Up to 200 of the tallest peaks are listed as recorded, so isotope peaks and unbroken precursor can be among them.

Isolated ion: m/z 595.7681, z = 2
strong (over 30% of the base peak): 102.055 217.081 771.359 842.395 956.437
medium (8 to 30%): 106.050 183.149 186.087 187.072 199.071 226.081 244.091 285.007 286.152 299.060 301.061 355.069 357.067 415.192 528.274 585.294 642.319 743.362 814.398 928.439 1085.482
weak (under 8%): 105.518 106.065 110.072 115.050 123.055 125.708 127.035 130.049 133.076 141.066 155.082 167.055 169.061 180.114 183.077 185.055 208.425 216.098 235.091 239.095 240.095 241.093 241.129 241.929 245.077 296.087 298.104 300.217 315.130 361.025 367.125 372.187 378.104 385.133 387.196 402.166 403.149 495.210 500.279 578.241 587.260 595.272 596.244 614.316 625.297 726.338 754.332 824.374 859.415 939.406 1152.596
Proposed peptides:
- REELGGEANES 0.99
Modified residues: none
Calculated mass: 1189.5211 Da
Error: +0.5 ppm
Matched intensity: 71%
Bonds covered: 9 of 10
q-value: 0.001
Labelled peaks:
771.359: b7
956.437: b9
842.395: b8
217.081: y2-18
102.055: imm E
642.319: b6
244.091: internal NE
1085.482: b10
743.362: a7
814.398: a8
585.294: b5
415.192: b3
528.274: b4
226.081: internal NE-18
186.087: internal AN
106.050: y1
187.072: internal GE
928.439: a9
286.152: b2
754.332: b7-17
315.130: internal EAN
216.098: internal NE-28
235.091: y2
939.406: b9-17
387.196: a3
500.279: a4
625.297: b6-17
403.149: y4-17
587.260: precursor-17^2+
402.166: y4-18
115.050: internal GG
169.061: internal GE-18

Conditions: Proteins were proteolysed with trypsin. Source instrument: Q Exactive. Note that fragments of known charge are reported as if singly charged.